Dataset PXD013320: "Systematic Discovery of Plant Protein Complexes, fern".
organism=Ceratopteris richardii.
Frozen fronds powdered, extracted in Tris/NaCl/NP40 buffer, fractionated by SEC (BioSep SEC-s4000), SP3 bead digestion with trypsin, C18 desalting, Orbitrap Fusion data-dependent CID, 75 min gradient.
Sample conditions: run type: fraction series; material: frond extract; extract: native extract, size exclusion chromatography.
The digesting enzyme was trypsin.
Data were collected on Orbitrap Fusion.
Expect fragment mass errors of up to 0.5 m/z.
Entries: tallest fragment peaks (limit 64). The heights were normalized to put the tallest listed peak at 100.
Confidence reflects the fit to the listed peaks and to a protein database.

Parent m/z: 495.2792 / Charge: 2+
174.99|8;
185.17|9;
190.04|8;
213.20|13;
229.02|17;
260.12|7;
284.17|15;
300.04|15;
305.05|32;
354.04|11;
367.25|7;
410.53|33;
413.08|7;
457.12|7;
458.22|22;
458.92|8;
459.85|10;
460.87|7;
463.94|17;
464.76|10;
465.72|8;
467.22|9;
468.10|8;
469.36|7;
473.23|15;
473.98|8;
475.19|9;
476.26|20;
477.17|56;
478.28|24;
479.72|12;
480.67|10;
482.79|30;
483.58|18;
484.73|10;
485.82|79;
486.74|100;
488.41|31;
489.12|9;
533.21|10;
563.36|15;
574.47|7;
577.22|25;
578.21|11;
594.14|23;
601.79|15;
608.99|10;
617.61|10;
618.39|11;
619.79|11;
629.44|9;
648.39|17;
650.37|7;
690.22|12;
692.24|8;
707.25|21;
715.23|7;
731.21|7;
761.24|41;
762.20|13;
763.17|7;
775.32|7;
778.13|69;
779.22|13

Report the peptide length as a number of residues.
The peptide is 9 residues long.

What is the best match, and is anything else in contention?
LDALTSELK (prob. 0.99)

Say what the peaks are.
{"229.02": "b2", "260.12": "y2", "300.04": "b3", "413.08": "b4", "458.22": "y4-H2O", "476.26": "y4", "485.82": "p-H2O++", "577.22": "y5", "578.21": "y5 13C", "690.22": "y6", "761.24": "y7", "762.20": "y7 13C"}

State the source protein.
Uncharacterized protein (KP509_16G024600, A0A8T2T1I4), residues 96 to 104.

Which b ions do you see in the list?
b2, b3 and b4.

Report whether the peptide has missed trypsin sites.
Zero missed sites.

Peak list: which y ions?
y2, y4, y5, y6 and y7.